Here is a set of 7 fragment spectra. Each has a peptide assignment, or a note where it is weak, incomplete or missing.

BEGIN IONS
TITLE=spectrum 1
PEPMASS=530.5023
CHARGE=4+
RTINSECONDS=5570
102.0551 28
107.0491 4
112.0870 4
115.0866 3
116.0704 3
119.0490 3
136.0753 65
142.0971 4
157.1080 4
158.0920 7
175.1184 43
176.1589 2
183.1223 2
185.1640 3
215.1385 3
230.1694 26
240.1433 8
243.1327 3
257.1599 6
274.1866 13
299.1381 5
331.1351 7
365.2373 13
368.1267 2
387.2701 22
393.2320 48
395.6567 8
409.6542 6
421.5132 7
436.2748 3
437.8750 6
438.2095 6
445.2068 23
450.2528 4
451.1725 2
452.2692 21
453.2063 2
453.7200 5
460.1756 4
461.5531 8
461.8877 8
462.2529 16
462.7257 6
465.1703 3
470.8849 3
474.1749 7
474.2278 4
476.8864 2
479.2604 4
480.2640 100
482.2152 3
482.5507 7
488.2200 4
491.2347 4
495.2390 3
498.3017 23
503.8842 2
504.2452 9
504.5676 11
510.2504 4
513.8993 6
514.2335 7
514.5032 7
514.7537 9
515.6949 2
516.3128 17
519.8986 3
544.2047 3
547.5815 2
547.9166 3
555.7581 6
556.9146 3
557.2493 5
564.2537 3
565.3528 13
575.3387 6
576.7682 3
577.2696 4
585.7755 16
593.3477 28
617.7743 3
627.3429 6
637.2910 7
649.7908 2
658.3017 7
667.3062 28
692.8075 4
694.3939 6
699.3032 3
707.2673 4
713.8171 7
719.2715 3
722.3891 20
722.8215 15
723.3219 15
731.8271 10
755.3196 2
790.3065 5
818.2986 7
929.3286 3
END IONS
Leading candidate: (tmt)-YSLEYYM(ox)GLAEELVR, carrying a calcium ion in place of two protons (+37.947 Da) at an undetermined site - high
Annotation:
immonium E 102.0551
immonium R-NH3 112.0870
immonium Y 136.0753
y1-H2O 157.1080
y1-NH3 158.0920
y1 175.1184
int(LE-CO) 215.1385
intact tag 230.1694
int(LE) 243.1327
y2-NH3 257.1599
y2 274.1866
a1 365.2373
int(YM(ox)G) 368.1267
y3 387.2701
b1 393.2320
a2 452.2692
y8-H2O++ 453.7200
b2-H2O 462.2529
y8++ 462.7257
b2 480.2640
y4-H2O 498.3017
parent-CH4SO++++ 514.5032
parent-CH4SO++++ iso1 514.7537
y4 516.3128
a3 565.3528
b3-H2O 575.3387
y10-CH4SO++ 585.7755
b3 593.3477
y10++ 617.7743
y11-CH4SO++ 667.3062
a4 694.3939
y11++ 699.3032
b4 722.3891
y12-NH3++ 755.3196

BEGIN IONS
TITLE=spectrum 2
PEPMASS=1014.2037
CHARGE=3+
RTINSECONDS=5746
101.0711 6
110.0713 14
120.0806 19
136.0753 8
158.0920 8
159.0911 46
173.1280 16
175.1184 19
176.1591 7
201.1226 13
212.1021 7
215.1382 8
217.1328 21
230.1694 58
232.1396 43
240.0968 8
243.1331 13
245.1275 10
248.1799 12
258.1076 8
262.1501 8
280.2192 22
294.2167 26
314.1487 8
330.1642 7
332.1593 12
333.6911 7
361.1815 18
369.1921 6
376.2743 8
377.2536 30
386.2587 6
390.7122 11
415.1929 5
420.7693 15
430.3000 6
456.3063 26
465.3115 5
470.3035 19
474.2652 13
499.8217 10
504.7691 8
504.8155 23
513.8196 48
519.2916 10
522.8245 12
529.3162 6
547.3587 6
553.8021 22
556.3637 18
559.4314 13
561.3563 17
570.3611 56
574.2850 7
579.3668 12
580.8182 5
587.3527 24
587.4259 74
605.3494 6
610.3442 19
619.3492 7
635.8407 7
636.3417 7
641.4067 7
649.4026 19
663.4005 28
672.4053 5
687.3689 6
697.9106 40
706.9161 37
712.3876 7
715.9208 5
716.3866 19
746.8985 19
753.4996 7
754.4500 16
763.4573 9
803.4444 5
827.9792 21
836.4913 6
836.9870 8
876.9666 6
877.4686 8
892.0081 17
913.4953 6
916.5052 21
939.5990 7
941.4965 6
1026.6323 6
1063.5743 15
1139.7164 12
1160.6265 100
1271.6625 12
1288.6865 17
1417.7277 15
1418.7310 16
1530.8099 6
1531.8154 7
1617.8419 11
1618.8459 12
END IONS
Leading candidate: (tmt)-K(tmt)PS(ph)SVSLWSLEQPFSIELIEGR - moderate; (tmt)-K(tmt)PSS(ph)VSLWSLEQPFSIELIEGR - very low
Annotation for the first candidate:
immonium Q 101.0711
immonium F 120.0806
y1-NH3 158.0920
immonium W 159.0911
int(SL-CO) 173.1280
y1 175.1184
int(SL) 201.1226
int(LE-CO) 215.1382
int(PF-CO) 217.1328
intact tag 230.1694
y2 232.1396
int(EQ-H2O) 240.0968
int(LE) 243.1331
int(PF) 245.1275
int(EQ) 258.1076
b1++ 294.2167
int(PFS-H2O) 314.1487
int(SLE) 330.1642
int(PFS) 332.1593
y3 361.1815
b3-H3PO4++ 377.2536
b4-H3PO4++ 420.7693
b5-H3PO4++ 470.3035
y4 474.2652
b6-H3PO4++ 513.8196
b5++ 519.2916
b6-H2O++ 553.8021
a1 559.4314
b7-H3PO4++ 570.3611
int(PFSIE) 574.2850
y10++ 580.8182
y5 587.3527
b1 587.4259
b7-H2O++ 610.3442
b7++ 619.3492
y11-H2O++ 635.8407
y11-H2O++ iso1 636.3417
b8-H3PO4++ 663.4005
int(PFSIEL) 687.3689
b9-H3PO4++ 706.9161
b8++ 712.3876
y6 716.3866
b9-H2O++ 746.8985
b3-H3PO4 753.4996
b10-H3PO4++ 763.4573
b10-H2O++ 803.4444
b11-H3PO4++ 827.9792
b11++ 876.9666
b11++ iso1 877.4686
b12-H3PO4++ 892.0081
y8 916.5052
b5-H3PO4 939.5990
b6-H3PO4 1026.6323
y9 1063.5743
b7-H3PO4 1139.7164
y10 1160.6265
y11-NH3 1271.6625
y11 1288.6865
y12 1417.7277
y12 iso1 1418.7310
y13 1530.8099
y13 iso1 1531.8154
y14 1617.8419
y14 iso1 1618.8459

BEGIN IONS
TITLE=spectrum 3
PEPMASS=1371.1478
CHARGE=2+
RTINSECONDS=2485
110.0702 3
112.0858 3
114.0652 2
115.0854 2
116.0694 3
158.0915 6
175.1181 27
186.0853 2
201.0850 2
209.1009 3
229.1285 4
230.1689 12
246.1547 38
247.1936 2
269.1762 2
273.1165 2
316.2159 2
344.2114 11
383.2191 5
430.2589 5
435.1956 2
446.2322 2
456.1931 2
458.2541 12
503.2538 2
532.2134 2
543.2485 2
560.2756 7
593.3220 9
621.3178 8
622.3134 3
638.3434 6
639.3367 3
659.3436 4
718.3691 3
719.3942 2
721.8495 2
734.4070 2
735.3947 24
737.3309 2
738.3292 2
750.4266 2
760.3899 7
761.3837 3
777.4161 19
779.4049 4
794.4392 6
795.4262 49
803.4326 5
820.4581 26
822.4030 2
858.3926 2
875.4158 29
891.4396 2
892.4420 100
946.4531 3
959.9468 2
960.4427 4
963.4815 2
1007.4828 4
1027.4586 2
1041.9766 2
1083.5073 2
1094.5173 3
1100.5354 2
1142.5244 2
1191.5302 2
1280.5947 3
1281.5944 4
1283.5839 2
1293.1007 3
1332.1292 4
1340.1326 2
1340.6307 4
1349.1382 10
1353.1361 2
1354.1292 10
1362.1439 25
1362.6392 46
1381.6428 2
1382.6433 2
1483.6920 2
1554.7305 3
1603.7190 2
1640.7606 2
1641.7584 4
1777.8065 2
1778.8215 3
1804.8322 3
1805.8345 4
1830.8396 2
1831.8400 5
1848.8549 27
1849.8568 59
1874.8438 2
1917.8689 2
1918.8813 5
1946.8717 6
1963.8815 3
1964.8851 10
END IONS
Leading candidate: (tmt)-NNYRN(deam)AHSATTWSGQYVGGAEAR picked at isotope +1 - high
PTMs: a TMT 6/10/11-plex tag on the N-terminus and deamidation on N5 | Order not shown by the fragments: S8-T10, G14-Q15, A20-E21
Annotation:
immonium H 110.0702
immonium R-NH3 112.0858
y1-NH3 158.0915
y1 175.1181
int(GQ) 186.0853
int(AE) 201.0850
int(AH) 209.1009
y2-NH3 229.1285
intact tag 230.1689
y2 246.1547
int(SGQ) 273.1165
a1 316.2159
b1 344.2114
a2 430.2589
int(YRN(deam)) 435.1956
y4 446.2322
b2 458.2541
y5 503.2538
y6-NH3 543.2485
y6 560.2756
a3 593.3220
b3 621.3178
y7 659.3436
b11-H2O++ 721.8495
b4-NH3 760.3899
b4 777.4161
y8 822.4030
b5-NH3 875.4158
b5 892.4420
b6-NH3 946.4531
b15++ 959.9468
b15++ iso1 960.4427
b6 963.4815
y10 1007.4828
b7-NH3 1083.5073
y11 1094.5173
b7 1100.5354
y12 1280.5947
y12 iso1 1281.5944
b22++ 1283.5839
parent-NH3++ 1362.1439
parent-NH3++ iso1 1362.6392
y13 1381.6428
y13 iso1 1382.6433
y16 1640.7606
y16 iso1 1641.7584
y17 1777.8065
y17 iso1 1778.8215
y18-H2O 1830.8396
y18-NH3 1831.8400
y18 1848.8549
y18 iso1 1849.8568
b15 1918.8813
y19 1963.8815
y19 iso1 1964.8851

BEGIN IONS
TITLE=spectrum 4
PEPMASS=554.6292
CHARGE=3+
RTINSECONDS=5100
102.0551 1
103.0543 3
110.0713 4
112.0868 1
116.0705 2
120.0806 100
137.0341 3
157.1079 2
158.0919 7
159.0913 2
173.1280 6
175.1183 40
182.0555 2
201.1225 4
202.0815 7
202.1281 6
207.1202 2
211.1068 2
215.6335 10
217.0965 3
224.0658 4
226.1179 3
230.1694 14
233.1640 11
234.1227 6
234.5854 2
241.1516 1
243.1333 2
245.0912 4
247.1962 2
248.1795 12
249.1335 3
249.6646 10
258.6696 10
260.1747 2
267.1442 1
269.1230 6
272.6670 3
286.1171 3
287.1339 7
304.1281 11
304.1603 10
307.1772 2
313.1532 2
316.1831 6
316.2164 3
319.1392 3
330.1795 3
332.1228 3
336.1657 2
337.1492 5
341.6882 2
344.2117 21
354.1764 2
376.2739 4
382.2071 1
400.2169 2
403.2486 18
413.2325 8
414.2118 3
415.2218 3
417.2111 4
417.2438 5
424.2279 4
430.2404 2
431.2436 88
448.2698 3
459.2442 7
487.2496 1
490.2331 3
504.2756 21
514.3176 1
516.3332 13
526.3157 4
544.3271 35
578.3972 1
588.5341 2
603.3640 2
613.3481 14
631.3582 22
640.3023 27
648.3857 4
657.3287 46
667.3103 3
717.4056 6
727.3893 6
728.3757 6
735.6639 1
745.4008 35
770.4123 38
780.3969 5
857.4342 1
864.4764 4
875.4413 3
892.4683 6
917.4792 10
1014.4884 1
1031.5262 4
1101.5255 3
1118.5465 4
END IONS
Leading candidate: (tmt)-NSISNFLH(ox)SLER - high
PTMs: a TMT 6/10/11-plex tag on the N-terminus and oxidation on H8 | Order not shown by the fragments: none
Annotation:
immonium E 102.0551
immonium H 110.0713
immonium R-NH3 112.0868
immonium F 120.0806
y1-H2O 157.1079
y1-NH3 158.0919
int(SI-CO) 173.1280
y1 175.1183
int(SI) 201.1225
int(SN) 202.0815
intact tag 230.1694
int(LE) 243.1333
int(LH(ox)) 267.1442
y2-NH3 287.1339
y2 304.1603
a1 316.2164
int(LH(ox)S-H2O) 336.1657
b1 344.2117
int(LH(ox)S) 354.1764
y3-NH3 400.2169
a2 403.2486
b2-H2O 413.2325
int(FLH(ox)) 414.2118
y3 417.2438
b2 431.2436
y7++ 459.2442
y4-NH3 487.2496
y4 504.2756
a3 516.3332
b3-H2O 526.3157
b3 544.3271
a4 603.3640
b4-H2O 613.3481
b4 631.3582
y5-NH3 640.3023
y5 657.3287
a5 717.4056
b5-H2O 727.3893
b5-NH3 728.3757
b5 745.4008
y6 770.4123
a6 864.4764
b6-NH3 875.4413
b6 892.4683
y7 917.4792
y8-NH3 1014.4884
y8 1031.5262
y9-NH3 1101.5255
y9 1118.5465

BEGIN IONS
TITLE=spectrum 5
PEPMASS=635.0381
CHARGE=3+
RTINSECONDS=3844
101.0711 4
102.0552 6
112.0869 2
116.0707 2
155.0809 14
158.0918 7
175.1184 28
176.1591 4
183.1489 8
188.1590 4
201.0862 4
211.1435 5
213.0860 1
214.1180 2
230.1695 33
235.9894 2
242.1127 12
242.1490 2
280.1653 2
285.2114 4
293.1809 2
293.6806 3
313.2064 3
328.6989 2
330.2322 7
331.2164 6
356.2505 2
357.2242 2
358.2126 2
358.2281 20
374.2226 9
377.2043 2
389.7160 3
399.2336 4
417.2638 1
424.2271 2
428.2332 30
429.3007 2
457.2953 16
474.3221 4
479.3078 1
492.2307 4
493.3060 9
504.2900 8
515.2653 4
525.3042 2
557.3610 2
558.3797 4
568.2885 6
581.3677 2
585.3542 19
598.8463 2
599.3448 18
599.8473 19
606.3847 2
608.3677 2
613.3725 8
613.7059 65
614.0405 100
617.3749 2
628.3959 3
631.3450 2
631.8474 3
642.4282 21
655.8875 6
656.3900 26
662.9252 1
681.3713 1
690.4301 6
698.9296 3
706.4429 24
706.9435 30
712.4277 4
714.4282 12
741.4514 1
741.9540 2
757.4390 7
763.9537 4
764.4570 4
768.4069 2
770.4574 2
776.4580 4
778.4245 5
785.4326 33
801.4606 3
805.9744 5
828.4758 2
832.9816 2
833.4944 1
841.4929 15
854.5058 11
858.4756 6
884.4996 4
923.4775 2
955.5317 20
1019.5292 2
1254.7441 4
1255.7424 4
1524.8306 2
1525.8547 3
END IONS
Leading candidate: (tmt)-M(ox)N(deam)SIK(tmt)PDLIQLR - high
PTMs: a TMT 6/10/11-plex tag on the N-terminus, oxidation on M1, deamidation on N2 and a TMT 6/10/11-plex tag on K5 | Order not shown by the fragments: P6-D7, L8-L11
Annotation:
immonium Q 101.0711
immonium R-NH3 112.0869
y1-NH3 158.0918
y1 175.1184
intact tag 230.1695
y5-NH3++ 313.2064
b1 377.2043
y3-NH3 399.2336
b2-CH4SO 428.2332
b2 492.2307
b3-CH4SO 515.2653
b5++ 525.3042
y8++ 606.3847
parent-CH4SO+++ 613.7059
parent-CH4SO+++ iso1 614.0405
b7++ 631.3450
b7++ iso1 631.8474
y5 642.4282
y9++ 662.9252
y10++ 706.4429
y10++ iso1 706.9435
y11++ 763.9537
y11++ iso1 764.4570
y7 854.5058

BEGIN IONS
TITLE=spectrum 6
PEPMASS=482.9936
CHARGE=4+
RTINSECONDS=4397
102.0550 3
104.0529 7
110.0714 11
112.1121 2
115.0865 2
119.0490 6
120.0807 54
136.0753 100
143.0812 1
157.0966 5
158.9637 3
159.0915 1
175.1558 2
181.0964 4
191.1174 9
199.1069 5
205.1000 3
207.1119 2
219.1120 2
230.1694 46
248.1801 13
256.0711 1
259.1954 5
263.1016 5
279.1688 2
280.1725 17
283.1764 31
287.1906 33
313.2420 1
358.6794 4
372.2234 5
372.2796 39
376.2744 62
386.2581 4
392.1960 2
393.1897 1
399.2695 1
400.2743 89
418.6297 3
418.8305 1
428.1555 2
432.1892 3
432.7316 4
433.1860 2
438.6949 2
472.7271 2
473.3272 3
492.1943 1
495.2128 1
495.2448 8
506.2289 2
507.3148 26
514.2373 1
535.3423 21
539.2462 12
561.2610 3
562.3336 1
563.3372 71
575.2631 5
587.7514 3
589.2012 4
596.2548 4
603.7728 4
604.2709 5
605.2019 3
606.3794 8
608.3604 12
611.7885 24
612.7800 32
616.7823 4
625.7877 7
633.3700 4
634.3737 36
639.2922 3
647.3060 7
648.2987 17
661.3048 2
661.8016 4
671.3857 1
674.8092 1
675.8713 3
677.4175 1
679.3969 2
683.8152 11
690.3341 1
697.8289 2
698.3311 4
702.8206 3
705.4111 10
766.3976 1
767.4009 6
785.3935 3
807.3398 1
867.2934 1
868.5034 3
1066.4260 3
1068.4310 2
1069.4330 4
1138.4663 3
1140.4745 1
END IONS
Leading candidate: (tmt)-GLYAAFDC(cam)TATMK(tmt) plus a sodium ion in place of a proton (+21.982 Da), site not determined - high
Annotation:
immonium M 104.0529
int(AA-CO) 115.0865
immonium F 120.0807
immonium Y 136.0753
int(AA) 143.0812
int(AF-CO) 191.1174
int(AF) 219.1120
intact tag 230.1694
a1 259.1954
b1 287.1906
a2 372.2796
y1 376.2744
b2 400.2743
y2 507.3148
a3 535.3423
y7++ 539.2462
b3 563.3372
y8-H2O++ 603.7728
y8-NH3++ 604.2709
a4 606.3794
y3 608.3604
y8++ 612.7800
b4 634.3737
y9-H2O++ 639.2922
y9++ 648.2987
y10-H2O++ 674.8092
a5 677.4175
y4 679.3969
y10++ 683.8152
b5 705.4111

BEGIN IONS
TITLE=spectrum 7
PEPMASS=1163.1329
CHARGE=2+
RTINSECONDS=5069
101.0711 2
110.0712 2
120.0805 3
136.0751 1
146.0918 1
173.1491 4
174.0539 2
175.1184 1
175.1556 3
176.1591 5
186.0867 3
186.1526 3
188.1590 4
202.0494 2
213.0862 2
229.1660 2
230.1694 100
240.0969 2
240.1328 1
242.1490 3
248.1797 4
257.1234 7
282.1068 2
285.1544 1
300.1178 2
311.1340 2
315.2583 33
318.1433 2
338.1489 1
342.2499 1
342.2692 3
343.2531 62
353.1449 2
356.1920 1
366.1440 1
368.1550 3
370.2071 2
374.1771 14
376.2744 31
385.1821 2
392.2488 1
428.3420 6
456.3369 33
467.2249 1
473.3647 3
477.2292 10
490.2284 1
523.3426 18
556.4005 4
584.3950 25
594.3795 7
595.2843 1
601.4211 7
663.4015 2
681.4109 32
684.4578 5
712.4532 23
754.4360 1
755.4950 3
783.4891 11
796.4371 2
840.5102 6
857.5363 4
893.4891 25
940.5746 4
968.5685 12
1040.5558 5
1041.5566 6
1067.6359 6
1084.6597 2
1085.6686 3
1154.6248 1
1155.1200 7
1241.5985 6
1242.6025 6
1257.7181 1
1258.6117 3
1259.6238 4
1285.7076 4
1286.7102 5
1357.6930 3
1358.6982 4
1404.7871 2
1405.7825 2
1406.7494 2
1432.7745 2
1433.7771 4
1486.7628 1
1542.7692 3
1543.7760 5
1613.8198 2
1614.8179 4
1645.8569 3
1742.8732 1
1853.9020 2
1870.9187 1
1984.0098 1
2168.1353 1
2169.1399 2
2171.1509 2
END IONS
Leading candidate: (tmt)-IIQQAGQVW(diox)FPDSAFK(tmt) - high
PTMs: a TMT 6/10/11-plex tag on the N-terminus, dioxidation on W9 and a TMT 6/10/11-plex tag on K16 | Order not shown by the fragments: none
Annotation:
immonium Q 101.0711
immonium F 120.0805
int(GQ) 186.0867
int(PD) 213.0862
intact tag 230.1694
int(IQ) 242.1490
int(QQ) 257.1234
int(PDS-H2O) 282.1068
int(GQV) 285.1544
int(PDS) 300.1178
a1 315.2583
int(VW(diox)) 318.1433
int(W(diox)F-CO) 338.1489
b1 343.2531
int(AGQV) 356.1920
int(W(diox)F) 366.1440
int(IQQ) 370.2071
y1 376.2744
int(QQAG) 385.1821
a2 428.3420
b2 456.3369
y2 523.3426
a3 556.4005
b3 584.3950
y3 594.3795
y4-H2O 663.4015
y4 681.4109
a4 684.4578
b4 712.4532
a5 755.4950
b5 783.4891
y5 796.4371
b6 840.5102
y6 893.4891
a7 940.5746
b7 968.5685
y7 1040.5558
y7 iso1 1041.5566
b8 1067.6359
parent-NH3++ 1154.6248
y8-NH3 1241.5985
y8-NH3 iso1 1242.6025
a9 1257.7181
b9 1285.7076
b9 iso1 1286.7102
y9 1357.6930
y9 iso1 1358.6982
a10 1404.7871
a10 iso1 1405.7825
b10 1432.7745
b10 iso1 1433.7771
y11 1542.7692
y12 1613.8198

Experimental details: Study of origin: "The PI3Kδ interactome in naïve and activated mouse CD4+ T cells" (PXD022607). Organism(s): Mus musculus. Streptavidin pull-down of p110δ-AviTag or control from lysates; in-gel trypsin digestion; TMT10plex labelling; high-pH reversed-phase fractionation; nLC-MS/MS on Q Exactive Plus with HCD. Recorded for this sample: material: CD4+ T cell blasts; extract: streptavidin affinity purification; mixed: p110δ-AviTag vs control pull-down, unstimulated vs TCR-stimulated. Cleaved with trypsin. Which instrument and fragmentation? Q Exactive Plus and HCD.